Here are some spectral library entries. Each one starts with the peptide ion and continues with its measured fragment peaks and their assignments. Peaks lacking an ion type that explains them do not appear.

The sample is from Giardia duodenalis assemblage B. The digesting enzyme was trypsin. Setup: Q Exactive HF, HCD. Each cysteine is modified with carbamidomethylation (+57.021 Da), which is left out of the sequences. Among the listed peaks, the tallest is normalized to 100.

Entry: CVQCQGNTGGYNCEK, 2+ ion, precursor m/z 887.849
[129.102, 7] "y1-H2O"
[130.086, 4] "y1-NH3"
[133.043, 13] "a1"
[147.112, 8] "y1"
[228.134, 3] "internal-VQ"
[232.111, 100] "a2"
[258.143, 5] "y2-H2O"
[260.106, 49] "b2"
[275.080, 2] "internal-NC"
[276.154, 5] "y2"
[289.096, 15] "internal-QC"
[370.152, 4] "b3-H2O"
[371.137, 5] "b3-NH3"
[388.164, 41] "b3"
[417.154, 6] "internal-QCQ"
[436.186, 16] "y3"
[460.159, 3] "internal-CQGN"
[520.202, 2] "a4"
[531.168, 3] "b4-NH3"
[533.202, 5] "y4-NH3"
[548.192, 9] "b4"
[550.228, 28] "y4"
[658.241, 2] "b5-H2O"
[676.251, 3] "b5"
[713.288, 9] "y5"
[749.289, 17] "y13-H2O++"
[770.314, 15] "y6"
[827.335, 39] "y7"
[878.837, 3] "precursor-H2O++"
[910.369, 3] "y8-H2O"
[911.352, 4] "y8-NH3"
[928.381, 25] "y8"
[931.338, 2] "b8-NH3"
[948.368, 3] "b8"
[1025.394, 6] "y9-NH3"
[1042.418, 11] "y9"
[1081.432, 4] "y10-H2O"
[1082.419, 12] "y10-NH3"
[1099.447, 50] "y10"
[1210.480, 19] "y11-NH3"
[1227.504, 10] "y11"
[1370.507, 8] "y12-NH3"
[1387.536, 31] "y12"
[1497.575, 3] "y13-H2O"
[1498.565, 15] "y13-NH3"
[1515.597, 11] "y13"
Confidence: 0.99

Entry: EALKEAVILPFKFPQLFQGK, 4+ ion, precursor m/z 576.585
[171.113, 7] "internal-AV"
[185.165, 13] "internal-VI-CO"
[186.122, 4] "y2-H2O"
[199.180, 13] "internal-IL-CO"
[201.087, 8] "b2"
[204.135, 17] "y2"
[213.159, 8] "internal-VI"
[217.134, 50] "internal-PF-CO"
[226.119, 10] "internal-PQ"
[227.175, 6] "internal-IL"
[233.165, 5] "internal-LF-CO"
[245.129, 34] "internal-PF"
[261.158, 7] "internal-LF"
[276.170, 21] "internal-FK"
[315.168, 8] "y3-NH3"
[332.193, 13] "y3"
[339.203, 15] "internal-PQL"
[373.226, 25] "internal-PFK"
[400.715, 4] "y7-NH3++"
[413.237, 4] "internal-EAVI"
[423.241, 9] "internal-FKF"
[428.250, 20] "internal-KEAV"
[442.264, 10] "b4"
[446.253, 12] "y11+++"
[479.263, 18] "y4"
[486.270, 7] "internal-FPQL"
[520.293, 46] "internal-PFKF"
[546.815, 11] "y9++"
[553.297, 10] "b5-H2O"
[571.309, 6] "b5"
[592.342, 12] "y5"
[624.336, 14] "b6-H2O"
[642.346, 17] "b6"
[668.873, 36] "y11++"
[713.416, 5] "a7"
[723.403, 33] "b7-H2O"
[741.414, 54] "b7"
[800.428, 10] "y7-NH3"
[817.456, 100] "y7"
[836.487, 27] "b8-H2O"
[854.499, 52] "b8"
[964.525, 54] "y8"
[1092.626, 24] "y9"
[1239.689, 9] "y10"
Confidence: 0.99